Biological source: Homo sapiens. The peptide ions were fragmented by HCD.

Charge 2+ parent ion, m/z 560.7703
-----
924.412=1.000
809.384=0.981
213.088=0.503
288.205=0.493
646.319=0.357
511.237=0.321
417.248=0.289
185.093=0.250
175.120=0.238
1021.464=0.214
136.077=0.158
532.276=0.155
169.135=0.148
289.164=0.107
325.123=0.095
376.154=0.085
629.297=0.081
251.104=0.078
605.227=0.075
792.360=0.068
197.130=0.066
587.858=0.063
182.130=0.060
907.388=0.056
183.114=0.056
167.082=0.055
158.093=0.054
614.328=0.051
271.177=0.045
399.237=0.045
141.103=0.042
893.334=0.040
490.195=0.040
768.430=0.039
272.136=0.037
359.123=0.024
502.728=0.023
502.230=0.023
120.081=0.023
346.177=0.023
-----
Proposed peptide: VPDYNDEIR
ID confidence: 0.99
Close rivals: none found
Elemental formula: C48H73N13O18; Calculated monoisotopic mass: 1119.5197 Da; Precursor mass error: +5.7 ppm; Share of listed intensity explained: 88%; Bonds covered: 8 of 8; Order not fixed by the main ion series: none
Explained peaks: 175.120 is y1, 288.205 is y2, 417.248 is y3, 532.276 is y4, 646.319 is y5, 809.384 is y6, 924.412 is y7, 1021.464 is y8, 511.237 is y8++, 197.130 is b2, 158.093 is y1-NH3, 271.177 is y2-NH3, 399.237 is y3-H2O, 629.297 is y5-NH3, 792.360 is y6-NH3, 907.388 is y7-NH3, 502.230 is y8-H2O++, 502.728 is y8-NH3++, 169.135 is a2, 185.093 is int PD-CO, 213.088 is int PD, 359.123 is int NDE, 376.154 is int PDY, 490.195 is int PDYN, 605.227 is int PDYND, 136.077 is Y immonium